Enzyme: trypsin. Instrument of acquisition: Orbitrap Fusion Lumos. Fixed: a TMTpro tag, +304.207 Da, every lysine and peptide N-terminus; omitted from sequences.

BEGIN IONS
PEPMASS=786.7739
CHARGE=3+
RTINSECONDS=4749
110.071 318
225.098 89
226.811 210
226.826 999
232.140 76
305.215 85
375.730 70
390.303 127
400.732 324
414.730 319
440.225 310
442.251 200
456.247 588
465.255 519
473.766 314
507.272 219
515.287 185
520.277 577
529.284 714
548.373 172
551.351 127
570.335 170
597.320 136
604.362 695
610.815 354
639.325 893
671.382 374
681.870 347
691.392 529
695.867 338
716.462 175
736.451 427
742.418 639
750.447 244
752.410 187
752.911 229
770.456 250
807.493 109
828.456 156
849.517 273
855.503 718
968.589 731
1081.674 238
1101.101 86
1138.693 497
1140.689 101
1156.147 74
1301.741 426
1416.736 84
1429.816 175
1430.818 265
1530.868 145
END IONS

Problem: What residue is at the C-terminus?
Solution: Arginine (R)

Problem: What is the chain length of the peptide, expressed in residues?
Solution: Length: 19 residues.

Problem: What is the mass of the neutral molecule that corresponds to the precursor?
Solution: The calculation (m/z − 1.00728) × 3 returns 2357.300 Da.

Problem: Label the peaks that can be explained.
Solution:
639.33	b9 2+
968.59	y9
855.50	y8
529.28	b7 2+
604.36	b3
742.42	y7
456.25	b6-H2O 2+
520.28	b7-H2O 2+
691.39	b4
465.26	b6 2+
1138.69	y11
671.38	y6
610.82	b8 2+
695.87	b10 2+
414.73	b5 2+
110.07	imm(H)
440.23	y4-NH3
1430.82	y13 isotope
1081.67	y10
752.91	b11 2+ isotope
752.41	b11 2+
1429.82	y13
570.34	y5
828.46	b5
1530.87	y14
390.30	a1
225.10	internal-SH
305.22	cleaved tag
232.14	y2

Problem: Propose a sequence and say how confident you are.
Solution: LADSHTQYGILLATLPQGR (very high)
Likely interfering peptide: VFQAVQNTDLMAPSTK [z=3] - b2 551.35, y4 736.45, b4 750.45, y5 807.49, b5 849.52